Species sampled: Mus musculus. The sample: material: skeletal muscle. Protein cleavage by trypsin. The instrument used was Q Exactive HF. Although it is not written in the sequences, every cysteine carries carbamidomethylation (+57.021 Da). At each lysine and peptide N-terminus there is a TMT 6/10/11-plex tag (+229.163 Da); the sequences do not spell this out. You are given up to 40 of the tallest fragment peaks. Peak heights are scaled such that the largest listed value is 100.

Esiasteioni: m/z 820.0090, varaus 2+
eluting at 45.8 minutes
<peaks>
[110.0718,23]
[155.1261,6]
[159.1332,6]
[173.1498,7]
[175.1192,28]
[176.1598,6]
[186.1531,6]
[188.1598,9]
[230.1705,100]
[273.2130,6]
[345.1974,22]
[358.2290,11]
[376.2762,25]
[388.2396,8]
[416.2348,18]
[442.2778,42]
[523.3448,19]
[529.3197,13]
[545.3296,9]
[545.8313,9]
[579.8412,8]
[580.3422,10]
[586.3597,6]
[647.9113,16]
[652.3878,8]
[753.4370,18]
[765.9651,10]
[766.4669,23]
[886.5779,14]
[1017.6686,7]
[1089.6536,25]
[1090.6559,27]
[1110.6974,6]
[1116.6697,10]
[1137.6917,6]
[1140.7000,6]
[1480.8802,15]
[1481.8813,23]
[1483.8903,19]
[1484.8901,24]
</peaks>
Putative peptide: DALKTEFK
Estimated confidence: almost certain, 99%
Formula: C67[13C]12H130N13[15N]3O20
Calculated mass: 1637.9961 Da
Share of listed intensity explained: 42%
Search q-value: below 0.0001
Measured neutral mass: 1638.003 Da
Ion assignments: 376.2762 = y1; 523.3448 = y2; 652.3878 = y3; 753.4370 = y4; 1110.6974 = y5; 647.9113 = y7++; 345.1974 = b1; 416.2348 = b2; 529.3197 = b3; 886.5779 = b4; 1116.6697 = b6; 388.2396 = a2; 230.1705 = tag ion